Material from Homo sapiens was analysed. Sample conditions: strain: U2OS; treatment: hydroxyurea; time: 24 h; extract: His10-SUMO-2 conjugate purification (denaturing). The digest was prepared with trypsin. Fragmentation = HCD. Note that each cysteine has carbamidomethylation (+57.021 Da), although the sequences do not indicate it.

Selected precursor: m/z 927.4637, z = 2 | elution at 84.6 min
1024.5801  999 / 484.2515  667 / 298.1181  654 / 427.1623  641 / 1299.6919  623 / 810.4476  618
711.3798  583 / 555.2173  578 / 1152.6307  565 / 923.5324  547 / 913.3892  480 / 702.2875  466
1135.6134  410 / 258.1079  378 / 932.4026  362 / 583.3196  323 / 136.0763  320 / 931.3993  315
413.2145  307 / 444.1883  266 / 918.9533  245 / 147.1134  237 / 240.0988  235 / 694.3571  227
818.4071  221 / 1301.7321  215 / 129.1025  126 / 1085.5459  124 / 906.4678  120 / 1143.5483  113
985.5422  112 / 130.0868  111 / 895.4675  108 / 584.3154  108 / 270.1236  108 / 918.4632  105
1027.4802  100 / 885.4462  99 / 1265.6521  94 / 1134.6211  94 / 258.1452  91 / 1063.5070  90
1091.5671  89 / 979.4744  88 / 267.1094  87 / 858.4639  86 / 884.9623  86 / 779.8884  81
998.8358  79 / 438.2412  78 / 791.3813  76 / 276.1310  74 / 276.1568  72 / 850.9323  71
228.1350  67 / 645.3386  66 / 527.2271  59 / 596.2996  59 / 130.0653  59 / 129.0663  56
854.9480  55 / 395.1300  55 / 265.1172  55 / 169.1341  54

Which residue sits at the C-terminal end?
K, that is, lysine.

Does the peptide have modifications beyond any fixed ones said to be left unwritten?
Yes. Present: cyclisation to pyroglutamate on the N-terminus.

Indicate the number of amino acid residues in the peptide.
It contains 15 residues.

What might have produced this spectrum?
(-17.03)-QWEQFQTLVQVAHEK
Estimated confidence: 99%

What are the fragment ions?
y9 1024.5801, y4 484.2515, b2 298.1181, b3 427.1623, y7 810.4476, y6 711.3798, b4 555.2173, y10 1152.6307, y8 923.5324, b7-H2O 913.3892, b5 702.2875, y10-NH3 1135.6134, int(EQ) 258.1079, b7 isotope 932.4026, y5 583.3196, b7 931.3993, y3 413.2145, int(WEQ) 444.1883, precursor-NH3++ 918.9533, y1 147.1134, int(EQ-H2O) 240.0988, y6-NH3 694.3571, y1-H2O 129.1025, b9 1143.5483, y1-NH3 130.0868, a2 270.1236, precursor-H2O++ 918.4632, y10-H2O 1134.6211, y2-H2O 258.1452, int(HE) 267.1094, y2 276.1568, int(VQ) 228.1350, a4 527.2271

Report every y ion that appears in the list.
y1, y2, y3, y4, y5, y6, y7, y8, y9 and y10.

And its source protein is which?
Zinc finger protein 292 (ZNF292, O60281), residues 125 to 139.

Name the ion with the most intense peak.
m/z 1024.5801 is assigned as y9, that is, the last 9 residues (TLVQVAHEK), charge 1+.